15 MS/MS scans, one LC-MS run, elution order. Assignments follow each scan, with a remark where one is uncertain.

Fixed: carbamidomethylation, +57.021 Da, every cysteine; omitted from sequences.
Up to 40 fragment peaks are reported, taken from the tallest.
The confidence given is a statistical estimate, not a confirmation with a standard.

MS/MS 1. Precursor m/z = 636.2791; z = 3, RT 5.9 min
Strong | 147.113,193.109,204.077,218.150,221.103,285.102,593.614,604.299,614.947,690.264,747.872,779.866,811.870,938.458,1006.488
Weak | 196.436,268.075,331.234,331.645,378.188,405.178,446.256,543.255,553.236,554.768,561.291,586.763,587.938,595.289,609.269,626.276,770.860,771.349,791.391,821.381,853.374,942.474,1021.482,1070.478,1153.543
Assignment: HM(ox)PGNHFSM(diox)MKDDLAK
Probability: 50%
Lower-ranked matches: HM(ox)PGNHFSMM(diox)KDDLAK, 40%
Same sequence; the site is what is uncertain.
Marked peaks under the best match: 285.102 = b2, 221.103 = b2-64, 811.870 = y14(2+), 147.113 = y1, 614.947 = precursor-64(3+), 218.150 = y2, 331.234 = y3, 446.256 = y4, 1070.478 = y9, 561.291 = y5, 626.276 = b6-64

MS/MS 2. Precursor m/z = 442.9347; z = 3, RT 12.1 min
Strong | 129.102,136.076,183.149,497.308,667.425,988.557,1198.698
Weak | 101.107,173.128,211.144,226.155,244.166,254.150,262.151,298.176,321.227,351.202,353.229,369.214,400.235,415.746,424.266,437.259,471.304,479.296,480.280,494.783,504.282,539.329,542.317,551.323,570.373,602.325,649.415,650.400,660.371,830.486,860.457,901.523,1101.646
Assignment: KPISAYPVRAPK
Probability: 99%
Monoisotopic mass: 1325.7820 Da | Bonds covered: 9 of 11 | Stretches of unproven order: R9-A10, P11-K12
Marked peaks: 667.425 = y6, 136.076 = Y immonium, 988.557 = y9, 1198.698 = y11, 497.308 = b5, 183.149 = int. PI-28, 129.102 = y1-18, 830.486 = y7, 901.523 = y8, 211.144 = int. PI, 660.371 = b6, 494.783 = y9(2+), 570.373 = y5, 369.214 = int. PISA, 551.323 = y10(2+), 650.400 = y6-17, 400.235 = y11(3+), 226.155 = b2, 471.304 = y4, 298.176 = y3-17, 1101.646 = y10, 437.259 = precursor-17(3+), 415.746 = y7(2+), 479.296 = b5-18, 321.227 = b3-18, 542.317 = b10(2+), 480.280 = b5-17, 244.166 = y2, 424.266 = int. PVRA, 353.229 = int. PVR, 101.107 = a1

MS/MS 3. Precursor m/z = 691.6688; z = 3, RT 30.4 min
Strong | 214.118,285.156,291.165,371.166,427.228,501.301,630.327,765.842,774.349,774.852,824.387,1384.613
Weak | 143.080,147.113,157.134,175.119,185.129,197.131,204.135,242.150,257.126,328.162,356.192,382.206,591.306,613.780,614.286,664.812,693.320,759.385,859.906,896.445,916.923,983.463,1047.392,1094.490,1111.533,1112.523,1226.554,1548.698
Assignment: AAVNAVYGTN(deam)QSHEEPISGK
Probability: 85%
Lower-ranked matches: AAVNAVYGTNQ(deam)SHEEPISGK, 10%
Same sequence; the site is what is uncertain.
Monoisotopic mass: 2071.9811 Da | Bonds covered: 15 of 19 | Stretches of unproven order: G8-T9, P16-I17
Marked peaks under the best match: 1384.613 = y13, 501.301 = y5, 285.156 = int. AVN, 291.165 = y3, 774.349 = y14(2+), 427.228 = b5, 214.118 = int. VN, 765.842 = y14-17(2+), 983.463 = y9, 204.135 = y2, 143.080 = b2, 147.113 = y1, 1226.554 = y11, 242.150 = b3, 759.385 = y7, 356.192 = b4, 896.445 = y8, 1111.533 = y10, 613.780 = y11(2+)

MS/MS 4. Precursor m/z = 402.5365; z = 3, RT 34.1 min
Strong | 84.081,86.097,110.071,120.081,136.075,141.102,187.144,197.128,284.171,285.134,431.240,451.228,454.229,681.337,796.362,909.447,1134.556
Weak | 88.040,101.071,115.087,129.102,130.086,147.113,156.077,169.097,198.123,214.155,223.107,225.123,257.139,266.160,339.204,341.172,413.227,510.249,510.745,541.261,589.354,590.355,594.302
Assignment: APQLDSYFHK
Probability: 99%
Monoisotopic mass: 1204.5877 Da | Bonds covered: 9 of 9 | Stretches of unproven order: none
Marked peaks: 136.075 = Y immonium, 431.240 = y3, 285.134 = int. FH, 110.071 = H immonium, 284.171 = y2, 796.362 = y6, 454.229 = int. PQLD, 141.102 = a2, 1134.556 = y9, 86.097 = L/I immonium, 909.447 = y7, 120.081 = F immonium, 681.337 = y5, 84.081 = K-17 immonium, 594.302 = y4, 147.113 = y1, 266.160 = y2-18, 510.745 = y8-17(2+), 101.071 = Q immonium, 339.204 = int. PQL, 541.261 = int. PQLDS, 510.249 = y8-18(2+), 130.086 = y1-17, 341.172 = y5(2+), 88.040 = D immonium, 169.097 = b2, 129.102 = y1-18, 413.227 = y3-18, 257.139 = int. FH-28

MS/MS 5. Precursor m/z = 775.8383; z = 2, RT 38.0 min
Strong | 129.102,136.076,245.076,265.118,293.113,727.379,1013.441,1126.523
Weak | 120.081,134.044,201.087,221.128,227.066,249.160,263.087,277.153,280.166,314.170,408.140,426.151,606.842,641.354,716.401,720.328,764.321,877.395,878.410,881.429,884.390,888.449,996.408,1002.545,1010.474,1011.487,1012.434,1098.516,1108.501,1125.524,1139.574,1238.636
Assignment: TFKGGNDYEIYED
Probability: 90%
Monoisotopic mass: 1549.6573 Da | Bonds covered: 5 of 12 | Stretches of unproven order: T1-D7, Y8-E9
Marked peaks: 136.076 = Y immonium, 245.076 = y2-18, 1012.434 = b9, 720.328 = b7, 263.087 = y2, 426.151 = y3, 221.128 = a2, 1125.524 = b10, 134.044 = y1, 1108.501 = b10-17, 408.140 = y3-18, 120.081 = F immonium

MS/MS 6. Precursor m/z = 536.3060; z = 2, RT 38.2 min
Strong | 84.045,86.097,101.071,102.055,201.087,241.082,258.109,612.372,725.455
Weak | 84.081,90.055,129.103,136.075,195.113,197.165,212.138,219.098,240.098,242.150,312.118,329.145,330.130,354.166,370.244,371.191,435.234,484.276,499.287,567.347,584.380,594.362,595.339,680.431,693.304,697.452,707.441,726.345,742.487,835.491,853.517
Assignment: KIQELLQEA
Probability: 99%
Monoisotopic mass: 1070.5972 Da | Bonds covered: 6 of 8 | Stretches of unproven order: K1-Q3
Marked peaks: 201.087 = y2-18, 86.097 = L/I immonium, 612.372 = b5, 725.455 = b6, 101.071 = Q immonium, 84.045 = E-18 immonium, 102.055 = E immonium, 258.109 = int. QE, 90.055 = y1, 371.191 = int. IQE, 84.081 = K-17 immonium, 329.145 = y3-18, 242.150 = int. IQ, 853.517 = b7, 484.276 = int. IQEL, 499.287 = b4, 219.098 = y2, 370.244 = b3, 594.362 = b5-18, 584.380 = a5, 240.098 = int. QE-18, 330.130 = y3-17, 707.441 = b6-18, 595.339 = b5-17

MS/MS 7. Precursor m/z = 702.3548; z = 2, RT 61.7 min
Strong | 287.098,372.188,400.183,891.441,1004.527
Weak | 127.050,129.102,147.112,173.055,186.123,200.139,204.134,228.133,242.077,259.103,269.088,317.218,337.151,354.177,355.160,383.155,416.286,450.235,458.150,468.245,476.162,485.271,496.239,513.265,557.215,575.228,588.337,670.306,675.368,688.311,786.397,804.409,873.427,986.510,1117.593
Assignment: N(deam)GNILSESGDVLGK
Probability: 90%
Monoisotopic mass: 1402.6940 Da | Bonds covered: 11 of 13 | Stretches of unproven order: N1-G2, G9-D10
Marked peaks: 891.441 = y9, 1004.527 = y10, 287.098 = b3, 400.183 = b4, 372.188 = a4, 675.368 = y7, 204.134 = y2, 317.218 = y3, 804.409 = y8, 485.271 = a5, 383.155 = b4-17, 416.286 = y4, 269.088 = b3-18, 200.139 = int. NI-28, 588.337 = y6, 986.510 = y10-18, 259.103 = a3, 173.055 = b2, 129.102 = y1-18, 513.265 = b5, 873.427 = y9-18, 147.112 = y1, 496.239 = b5-17, 786.397 = y8-18, 228.133 = int. NI, 186.123 = y2-18

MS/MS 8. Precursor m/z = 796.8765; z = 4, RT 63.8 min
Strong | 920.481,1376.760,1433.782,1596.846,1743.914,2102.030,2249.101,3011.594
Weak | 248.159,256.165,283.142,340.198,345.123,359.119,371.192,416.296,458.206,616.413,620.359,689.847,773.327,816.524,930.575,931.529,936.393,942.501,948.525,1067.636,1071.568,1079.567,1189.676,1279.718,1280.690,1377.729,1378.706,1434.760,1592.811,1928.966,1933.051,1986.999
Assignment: AALDAGCNYFN(deam)GGEFYGPPDHNSLTVLKR
Probability: 90%
Monoisotopic mass: 3183.4720 Da | Bonds covered: 16 of 28 | Stretches of unproven order: A1-L3, A5-N8, G12-E14, P19-D20, S23-L24, T25-V26, L27-R29
Marked peaks: 1433.782 = y13, 1376.760 = y12, 1596.846 = y14, 2102.030 = y19, 1743.914 = y15, 2249.101 = y20, 1067.636 = y9, 1279.718 = y11, 1986.999 = y18, 936.393 = b9, 773.327 = b8, 930.575 = y8, 371.192 = b4, 616.413 = y5, 816.524 = y7, 359.119 = int. N(deam)GGE, 416.296 = y3, 256.165 = b3

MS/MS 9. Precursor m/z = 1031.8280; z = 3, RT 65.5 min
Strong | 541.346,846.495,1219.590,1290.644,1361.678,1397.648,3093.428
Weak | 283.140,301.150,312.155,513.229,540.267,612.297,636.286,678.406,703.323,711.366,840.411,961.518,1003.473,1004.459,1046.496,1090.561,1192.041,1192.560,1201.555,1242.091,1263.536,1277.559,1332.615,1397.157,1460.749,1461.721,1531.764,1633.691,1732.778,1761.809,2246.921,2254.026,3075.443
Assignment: N(deam)GKPDVVEYSEIDDAVAAEEDPAHPGVLR
Probability: 95%
Monoisotopic mass: 3092.4575 Da | Bonds covered: 17 of 28 | Stretches of unproven order: N1-K3, P4-D5, S10-I12, P22-A23, P25-R29
Marked peaks: 846.495 = y8, 541.346 = y5, 1361.678 = y13, 1219.590 = y11, 1290.644 = y12, 1090.561 = y10, 283.140 = b3-18, 961.518 = y9, 2254.026 = y21, 840.411 = b8, 711.366 = b7, 1633.691 = b15, 612.297 = b6, 678.406 = y6, 312.155 = int. PDV, 1003.473 = b9, 301.150 = b3, 1460.749 = y14, 1732.778 = b16, 540.267 = int. PDVVE, 1761.809 = y17, 1332.615 = b12, 703.323 = int. PDVVEY, 1397.157 = y26(2+), 1531.764 = y15, 1201.555 = b11-18, 513.229 = b5, 1192.041 = y22(2+)

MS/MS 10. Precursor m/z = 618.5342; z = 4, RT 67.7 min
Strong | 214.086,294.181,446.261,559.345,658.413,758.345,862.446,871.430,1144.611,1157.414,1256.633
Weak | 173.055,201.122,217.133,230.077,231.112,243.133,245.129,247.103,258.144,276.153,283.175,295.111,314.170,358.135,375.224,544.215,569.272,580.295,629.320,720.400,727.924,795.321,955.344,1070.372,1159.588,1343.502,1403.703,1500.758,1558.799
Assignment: DGGQWSDCPHGSSVN(deam)DLVLAVEK
Probability: 90%
Monoisotopic mass: 2470.1071 Da | Bonds covered: 9 of 22 | Stretches of unproven order: D1-G2, S6-L17, E22-K23
Marked peaks: 559.345 = y5, 658.413 = y6, 446.261 = y4, 375.224 = y3, 258.144 = y2-18, 358.135 = b4, 276.153 = y2, 230.077 = b3, 173.055 = b2, 544.215 = b5

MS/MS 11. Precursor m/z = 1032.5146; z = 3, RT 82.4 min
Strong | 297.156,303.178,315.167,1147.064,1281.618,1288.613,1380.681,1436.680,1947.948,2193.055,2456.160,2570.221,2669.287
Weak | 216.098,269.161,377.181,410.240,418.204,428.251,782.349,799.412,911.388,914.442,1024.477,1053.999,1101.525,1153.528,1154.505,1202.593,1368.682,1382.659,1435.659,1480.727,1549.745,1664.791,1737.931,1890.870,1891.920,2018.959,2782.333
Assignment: GASVIVNYVSSAGPANEVVKEIESYNN(deam)GAR
Probability: 90%
Monoisotopic mass: 3094.5207 Da | Bonds covered: 14 of 29 | Stretches of unproven order: G1-S3, V6-V9, G13-V18, S24-N26, G28-R30
Marked peaks: 2193.055 = y21, 1947.948 = y18, 303.178 = y3, 297.156 = b4-18, 1380.681 = y12, 315.167 = b4, 1281.618 = y11, 2018.959 = y19, 911.388 = y8, 428.251 = b5, 782.349 = y7, 1024.477 = y9, 1153.528 = y10, 377.181 = int. VNY, 418.204 = y4, 216.098 = b3, 410.240 = b5-18, 1382.659 = y26-17(2+)

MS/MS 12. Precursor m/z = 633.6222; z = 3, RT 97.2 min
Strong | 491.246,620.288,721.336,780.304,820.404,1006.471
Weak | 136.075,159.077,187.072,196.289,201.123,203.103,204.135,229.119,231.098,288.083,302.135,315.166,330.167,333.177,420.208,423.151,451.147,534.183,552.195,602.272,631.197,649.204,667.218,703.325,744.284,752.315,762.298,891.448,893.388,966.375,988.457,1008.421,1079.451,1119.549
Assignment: N(deam)GDYTDLIDAVTEASEGK
Probability: 99%
Monoisotopic mass: 1897.8429 Da | Bonds covered: 14 of 17 | Stretches of unproven order: N1-D3, G17-K18
Marked peaks: 721.336 = y7, 780.304 = b7, 491.246 = y5, 1006.471 = y10, 820.404 = y8, 620.288 = y6, 420.208 = y4, 667.218 = b6, 204.135 = y2, 762.298 = b7-18, 288.083 = b3, 1008.421 = b9, 1079.451 = b10, 229.119 = int. DL, 891.448 = y9, 315.166 = y3-18, 649.204 = b6-18, 534.183 = b5-18, 231.098 = int. TE, 703.325 = y7-18, 893.388 = b8, 333.177 = y3, 552.195 = b5, 201.123 = int. VT, 451.147 = b4, 423.151 = a4, 136.075 = Y immonium, 203.103 = int. TE-28, 159.077 = int. AS, 988.457 = y10-18, 602.272 = y6-18, 302.135 = y6-17(2+), 330.167 = int. TDL, 187.072 = int. DA, 1119.549 = y11

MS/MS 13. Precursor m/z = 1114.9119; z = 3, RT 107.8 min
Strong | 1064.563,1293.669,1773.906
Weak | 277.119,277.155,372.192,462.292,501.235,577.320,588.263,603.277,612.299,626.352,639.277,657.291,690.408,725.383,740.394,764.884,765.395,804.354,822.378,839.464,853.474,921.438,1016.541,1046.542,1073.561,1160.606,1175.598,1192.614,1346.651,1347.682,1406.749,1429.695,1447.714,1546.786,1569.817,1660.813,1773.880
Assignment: (pyro)-ELFESSFVKPAETVNLYLTQPNYLDTTLK
Probability: 75%
Marked peaks: 1064.563 = y9, 1773.906 = b16, 1293.669 = y11, 804.354 = b7-18, 1406.749 = y12, 921.438 = b8, 1175.598 = y10-17, 1569.817 = y13, 1447.714 = b13, 1429.695 = b13-18, 501.235 = b4, 853.474 = y7, 1660.813 = b15, 1192.614 = y10, 588.263 = b5, 657.291 = b6-18, 372.192 = b3, 577.320 = y5, 277.119 = int. FE, 462.292 = y4, 603.277 = int. PNYLD, 612.299 = int. PAETVN, 1046.542 = y9-18, 690.408 = y6, 764.884 = b14-18(2+), 1016.541 = b18-18(2+), 1346.651 = b12, 822.378 = b7, 277.155 = int. LY, 1546.786 = b14

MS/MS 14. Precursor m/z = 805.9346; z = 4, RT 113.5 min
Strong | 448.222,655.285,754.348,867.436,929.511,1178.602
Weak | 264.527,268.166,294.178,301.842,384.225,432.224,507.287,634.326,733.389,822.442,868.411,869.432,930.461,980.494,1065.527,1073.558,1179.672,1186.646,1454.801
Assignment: HSLDAMVLPTLWSTTLPAVLGSPVVSVPM(ox)GK picked at isotope +1
Probability: 90%
Monoisotopic mass: 3218.7083 Da | Bonds covered: 11 of 30 | Stretches of unproven order: H1-M6, P9-T10, W12-V19, G21-S22, P23-V24, S26-V27, P28-K31
Marked peaks: 867.436 = b8, 754.348 = b7, 448.222 = y4, 929.511 = y9, 655.285 = b6, 1178.602 = b11, 384.225 = y4-64, 1186.646 = y12, 733.389 = y7, 1073.558 = y11, 1065.527 = b10, 268.166 = int. PAV, 634.326 = y6

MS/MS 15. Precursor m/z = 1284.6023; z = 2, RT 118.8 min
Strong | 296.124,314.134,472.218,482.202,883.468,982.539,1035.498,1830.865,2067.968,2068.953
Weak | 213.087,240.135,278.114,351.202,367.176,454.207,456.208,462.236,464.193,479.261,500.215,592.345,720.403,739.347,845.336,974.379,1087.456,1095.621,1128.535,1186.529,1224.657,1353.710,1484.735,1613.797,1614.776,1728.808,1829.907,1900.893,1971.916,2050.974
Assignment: DPTWPAATDEMEEIVYQLQGFK
Probability: 99%
Monoisotopic mass: 2567.1890 Da | Bonds covered: 18 of 21 | Stretches of unproven order: D1-P2, G20-K22
Marked peaks: 296.124 = b3-18, 314.134 = b3, 883.468 = y7, 982.539 = y8, 482.202 = b4-18, 472.218 = a4, 592.345 = y5, 720.403 = y6, 500.215 = b4, 1095.621 = y9, 1353.710 = y11, 1224.657 = y10, 456.208 = int. PAATD, 1484.735 = y12, 1900.893 = y16, 1971.916 = y17, 351.202 = y3, 1728.808 = y14, 213.087 = b2, 479.261 = y4, 240.135 = int. PAA, 2050.974 = y18-18, 1613.797 = y13, 739.347 = b7, 462.236 = y4-17

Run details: The sample was sourced from Sordaria macrospora. The sample: strain: R19027 (wild type); genotype: wild type; genome: PRJNA391581; material: mycelium; time: 7 days; medium: BMM liquid medium; method: trypsin digestion, pH 8. The sample was digested using trypsin.